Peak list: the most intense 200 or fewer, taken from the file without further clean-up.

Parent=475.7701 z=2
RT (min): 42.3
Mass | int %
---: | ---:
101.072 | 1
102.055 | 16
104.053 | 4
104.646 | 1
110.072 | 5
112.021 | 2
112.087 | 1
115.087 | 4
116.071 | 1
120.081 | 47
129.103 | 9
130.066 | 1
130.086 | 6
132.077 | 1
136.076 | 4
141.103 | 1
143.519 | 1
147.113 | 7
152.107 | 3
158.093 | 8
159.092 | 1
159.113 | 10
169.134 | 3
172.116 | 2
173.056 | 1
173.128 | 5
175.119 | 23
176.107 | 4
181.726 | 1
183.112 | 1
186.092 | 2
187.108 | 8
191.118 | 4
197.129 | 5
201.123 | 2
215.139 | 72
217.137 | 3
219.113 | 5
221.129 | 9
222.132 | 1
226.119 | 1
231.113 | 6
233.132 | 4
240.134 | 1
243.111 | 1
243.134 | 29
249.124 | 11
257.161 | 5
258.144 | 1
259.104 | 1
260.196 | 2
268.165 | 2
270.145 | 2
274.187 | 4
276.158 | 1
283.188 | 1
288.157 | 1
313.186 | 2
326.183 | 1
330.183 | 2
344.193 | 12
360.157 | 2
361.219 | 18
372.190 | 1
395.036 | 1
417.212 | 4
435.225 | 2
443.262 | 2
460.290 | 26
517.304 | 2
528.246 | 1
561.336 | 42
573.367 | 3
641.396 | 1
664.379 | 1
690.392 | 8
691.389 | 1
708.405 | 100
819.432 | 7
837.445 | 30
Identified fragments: 175.12 is y1 +R | 274.19 is y2 +V | 361.22 is y3 +S | 460.29 is y4 +V | 561.34 is y5 +T | 708.41 is y6 +F | 837.45 is y7 +E | 243.13 is b2 +LE | 158.09 is y1-NH3 | 257.16 is y2-NH3 | 344.19 is y3-NH3 | 443.26 is y4-NH3 | 690.39 is y6-H2O | 819.43 is y7-H2O | 372.19 is b3-H2O | 215.14 is a2 | 159.11 is internal VS-CO | 173.13 is internal TV-CO | 183.11 is internal TV-H2O | 187.11 is internal VS | 201.12 is internal TV | 221.13 is internal FT-CO | 231.11 is internal FT-H2O | 249.12 is internal FT | 270.15 is internal TVS-H2O | 288.16 is internal TVS | 435.23 is internal FTVS | 102.06 is imm E | 112.09 is imm R-NH3 | 120.08 is imm F | 222.13 is internal FT-CO M+1 | 691.39 is y6-H2O M+1
Rank 1: LEFTVSVR
Conf.: high
Share of listed intensity explained: 81% | From protein: Cytosol non-specific dipeptidase (TPE_1481, S6A3Z7) | Position in protein: 355-362 | Observed mass: 949.526 Da

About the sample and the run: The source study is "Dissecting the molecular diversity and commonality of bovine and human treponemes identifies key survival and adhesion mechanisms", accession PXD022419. Sample details: organism: Treponema pedis; material: cell pellet. Digestion protease: trypsin. Tandem mass spectra were obtained on Q Exactive.